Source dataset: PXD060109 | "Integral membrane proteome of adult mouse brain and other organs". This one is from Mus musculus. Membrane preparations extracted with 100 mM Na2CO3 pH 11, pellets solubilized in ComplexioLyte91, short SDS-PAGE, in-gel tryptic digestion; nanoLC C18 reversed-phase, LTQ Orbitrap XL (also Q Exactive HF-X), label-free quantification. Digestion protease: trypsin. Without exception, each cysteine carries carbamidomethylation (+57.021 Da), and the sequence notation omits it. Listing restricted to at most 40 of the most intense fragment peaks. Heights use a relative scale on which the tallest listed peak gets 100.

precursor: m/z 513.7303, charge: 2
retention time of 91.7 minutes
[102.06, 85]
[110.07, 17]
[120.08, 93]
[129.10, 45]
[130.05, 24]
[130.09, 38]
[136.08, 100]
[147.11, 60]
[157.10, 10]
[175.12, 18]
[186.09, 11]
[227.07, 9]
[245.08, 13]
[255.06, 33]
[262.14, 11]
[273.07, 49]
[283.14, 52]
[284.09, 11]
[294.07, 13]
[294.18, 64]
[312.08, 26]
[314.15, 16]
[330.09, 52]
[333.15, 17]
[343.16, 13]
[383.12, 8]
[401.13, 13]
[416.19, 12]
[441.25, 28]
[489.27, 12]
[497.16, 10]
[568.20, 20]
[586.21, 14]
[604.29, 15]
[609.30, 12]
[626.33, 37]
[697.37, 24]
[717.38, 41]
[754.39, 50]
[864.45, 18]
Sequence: (+27.99)-DEGANAFFK
Conf.: strong
Modifications: formylation on the N-terminus; Molecular formula: C46H63N11O16; Theoretical neutral mass: 1025.4454 Da; Bond coverage: 6 of 8; Taxon: Mus musculus; Precursor neutral mass: 1025.446 Da; Residues the ladder does not order: D1-E2, N5-A6
Peak assignments: 147.11 -> y1 +K | 294.18 -> y2 +F | 441.25 -> y3 +F | 626.33 -> y5 +NA | 697.37 -> y6 +A | 754.39 -> y7 +G | 273.07 -> b2 +(+27.99)-DE | 330.09 -> b3 +G | 401.13 -> b4 +A | 586.21 -> b6 +NA | 129.10 -> y1-18 | 130.09 -> y1-17 | 609.30 -> y5-17 | 255.06 -> b2-18 | 312.08 -> b3-18 | 383.12 -> b4-18 | 497.16 -> b5-18 | 568.20 -> b6-18 | 245.08 -> a2 | 186.09 -> internal-AN | 314.15 -> internal-GANA | 333.15 -> internal-NAF | 102.06 -> immonium E | 120.08 -> immonium F